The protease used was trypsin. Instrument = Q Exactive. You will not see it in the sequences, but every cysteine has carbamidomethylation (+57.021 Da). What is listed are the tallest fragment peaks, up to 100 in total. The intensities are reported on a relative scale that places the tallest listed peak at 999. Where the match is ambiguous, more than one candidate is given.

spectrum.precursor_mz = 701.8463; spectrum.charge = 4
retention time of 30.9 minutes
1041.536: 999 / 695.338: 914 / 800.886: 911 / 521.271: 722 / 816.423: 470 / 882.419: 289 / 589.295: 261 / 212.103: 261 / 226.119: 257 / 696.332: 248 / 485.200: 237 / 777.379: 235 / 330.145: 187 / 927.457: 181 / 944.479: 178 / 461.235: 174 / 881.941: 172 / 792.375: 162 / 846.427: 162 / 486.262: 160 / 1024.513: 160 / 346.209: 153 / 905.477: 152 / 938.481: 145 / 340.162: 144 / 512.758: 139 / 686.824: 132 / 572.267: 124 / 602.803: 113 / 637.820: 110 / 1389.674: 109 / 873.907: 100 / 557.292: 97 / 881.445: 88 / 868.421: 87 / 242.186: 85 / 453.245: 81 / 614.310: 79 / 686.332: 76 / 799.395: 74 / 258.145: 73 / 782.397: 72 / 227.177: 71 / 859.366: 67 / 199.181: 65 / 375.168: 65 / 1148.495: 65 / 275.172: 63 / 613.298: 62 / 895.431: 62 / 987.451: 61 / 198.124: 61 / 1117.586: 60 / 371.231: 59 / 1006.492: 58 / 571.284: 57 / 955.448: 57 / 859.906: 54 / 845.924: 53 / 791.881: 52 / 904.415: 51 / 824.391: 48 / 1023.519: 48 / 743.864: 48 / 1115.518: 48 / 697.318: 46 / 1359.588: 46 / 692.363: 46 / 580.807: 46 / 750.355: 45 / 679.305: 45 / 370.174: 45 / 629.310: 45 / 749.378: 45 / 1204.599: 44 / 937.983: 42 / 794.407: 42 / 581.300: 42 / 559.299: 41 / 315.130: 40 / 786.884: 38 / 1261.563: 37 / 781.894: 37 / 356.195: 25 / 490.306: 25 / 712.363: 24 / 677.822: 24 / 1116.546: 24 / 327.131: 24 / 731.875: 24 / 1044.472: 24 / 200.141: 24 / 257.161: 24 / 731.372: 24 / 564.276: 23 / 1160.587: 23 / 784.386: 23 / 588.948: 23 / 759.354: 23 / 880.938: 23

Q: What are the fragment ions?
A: 198.124 = PQ-CO internal, 212.103 = PN internal, 226.119 = PQ internal, 242.186 = b2, 257.161 = y2-H2O, 258.145 = y2-NH3, 275.172 = y2, 315.130 = QDA internal, 327.131 = NDP internal, 340.162 = PQN internal, 346.209 = y3, 356.195 = QNL internal, 370.174 = PSAN internal, 371.231 = b3, 375.168 = PNY internal, 453.245 = b8 2+, 461.235 = y4, 485.200 = PSAND internal, 486.262 = b4, 512.758 = y9-NH3 2+, 521.271 = y9 2+, 557.292 = b5, 571.284 = y5-H2O, 572.267 = y5-NH3, 580.807 = b11 2+, 589.295 = y5, 602.803 = y10 2+, 614.310 = b6, 629.310 = b12-NH3 2+, 637.820 = b12 2+, 686.332 = b13-H2O 2+, 686.824 = b13-NH3 2+, 695.338 = b13 2+, 696.332 = PQNLQD internal, 743.864 = b14 2+, 777.379 = b7, 791.881 = b15-H2O 2+, 792.375 = b15-NH3 2+, 799.395 = y7-NH3, 800.886 = b15 2+, 816.423 = y7, 873.907 = b16-NH3 2+, 882.419 = b16 2+, 905.477 = b8, 927.457 = y8-NH3, 944.479 = y8, 1023.519 = y9-H2O, 1024.513 = y9-NH3, 1041.536 = y9, 1160.587 = b11, 1204.599 = y10, 1389.674 = b13

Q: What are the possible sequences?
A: KLEDAGYKPSANDPNYPQNLQDAQK (99%)